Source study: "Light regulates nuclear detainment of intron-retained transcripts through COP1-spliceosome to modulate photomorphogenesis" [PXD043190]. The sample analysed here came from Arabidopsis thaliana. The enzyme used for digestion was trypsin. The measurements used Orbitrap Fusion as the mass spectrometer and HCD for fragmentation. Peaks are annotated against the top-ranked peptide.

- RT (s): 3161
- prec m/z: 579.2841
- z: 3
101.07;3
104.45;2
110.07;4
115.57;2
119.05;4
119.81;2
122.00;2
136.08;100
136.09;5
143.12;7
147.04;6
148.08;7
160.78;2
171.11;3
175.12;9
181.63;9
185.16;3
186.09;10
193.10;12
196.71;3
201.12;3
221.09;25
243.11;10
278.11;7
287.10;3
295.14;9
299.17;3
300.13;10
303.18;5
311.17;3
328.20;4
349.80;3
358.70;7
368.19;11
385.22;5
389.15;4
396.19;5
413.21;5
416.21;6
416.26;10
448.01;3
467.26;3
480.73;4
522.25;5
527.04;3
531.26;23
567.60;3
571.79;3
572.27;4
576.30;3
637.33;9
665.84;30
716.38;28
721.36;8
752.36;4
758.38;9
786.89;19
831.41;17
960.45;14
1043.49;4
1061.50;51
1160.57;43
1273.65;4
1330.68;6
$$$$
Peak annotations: y1 +R = 175.12 | y2 +Q = 303.18 | y3 +L = 416.26 | y5 +HY = 716.38 | y5^2 = 358.70 | y6 +D = 831.41 | y6^2 = 416.21 | y7 +E = 960.45 | y7^2 = 480.73 | y8 +T = 1061.50 | y8^2 = 531.26 | y9 +V = 1160.57 | y10 +I = 1273.65 | y10^2 = 637.33 | y11 +G = 1330.68 | y11^2 = 665.84 | y13^2 +GQ = 758.38 | y14^2 +G = 786.89 | b2 +YG = 221.09 | b3 +G = 278.11 | y8-H2O = 1043.49 | y8-H2O^2 = 522.25 | y9-H2O^2 = 571.79 | y9-NH3^2 = 572.27 | y12-NH3^2 = 721.36 | b4-NH3 = 389.15 | a2 = 193.10 | internal GI-CO = 143.12 | internal GI = 171.11 | internal GQ = 186.09 | internal VT = 201.12 | internal GGQ = 243.11 | internal QGI = 299.17 | internal GGQG = 300.13 | imm(Q) = 101.07 | imm(H) = 110.07 | imm(Y) = 136.08
Best match: YGGQGIVTEDHYLQR [99%]
Modifications: none
Molecular formula: C76H114N22O25
Calculated mass: 1734.8325 Da
Error: -1.2 ppm
Share of listed intensity explained: 82%
Bonds covered: 13 of 14
Observed mass: 1734.830 Da
Order taken from the database: H11-Y12